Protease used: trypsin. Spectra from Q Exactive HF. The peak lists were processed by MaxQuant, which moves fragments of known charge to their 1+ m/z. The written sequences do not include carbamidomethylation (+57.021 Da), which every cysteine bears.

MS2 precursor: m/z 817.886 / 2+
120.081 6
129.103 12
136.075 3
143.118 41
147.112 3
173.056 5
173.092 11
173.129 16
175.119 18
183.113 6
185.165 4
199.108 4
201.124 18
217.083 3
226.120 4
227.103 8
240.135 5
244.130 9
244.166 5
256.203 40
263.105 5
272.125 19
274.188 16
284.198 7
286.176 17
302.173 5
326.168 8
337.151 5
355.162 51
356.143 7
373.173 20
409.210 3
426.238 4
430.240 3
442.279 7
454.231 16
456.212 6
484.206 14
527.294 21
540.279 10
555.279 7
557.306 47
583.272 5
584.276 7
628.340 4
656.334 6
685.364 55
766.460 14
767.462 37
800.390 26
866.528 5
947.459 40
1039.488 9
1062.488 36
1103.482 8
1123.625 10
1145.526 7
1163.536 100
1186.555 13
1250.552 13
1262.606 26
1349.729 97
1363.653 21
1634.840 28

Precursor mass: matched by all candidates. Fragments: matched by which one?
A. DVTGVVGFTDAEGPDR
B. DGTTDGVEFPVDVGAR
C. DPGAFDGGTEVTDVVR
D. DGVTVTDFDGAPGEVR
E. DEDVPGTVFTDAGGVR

Answer D: DGVTVTDFDGAPGEVR. Ion types: b and y; matched: 5 for A, 2 for B, 2 for C, 14 for D and 3 for E.

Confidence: 99%
Peak labels: 120.081 is imm. F, 173.056 is b2, 173.129 is VT-CO internal, 175.119 is y1, 183.113 is VT-H2O internal, 201.124 is VT internal, 217.083 is TD internal, 226.120 is GAP internal, 244.130 is a3, 263.105 is DF internal, 272.125 is b3, 274.188 is y2, 302.173 is TVT internal, 355.162 is b4-H2O, 373.173 is b4, 454.231 is b5-H2O, 540.279 is y5-NH3, 555.279 is b6-H2O, 557.306 is y5, 628.340 is y6, 685.364 is y7, 800.390 is y8, 947.459 is y9, 1062.488 is y10, 1145.526 is y11-H2O, 1163.536 is y11, 1262.606 is y12, 1363.653 is y13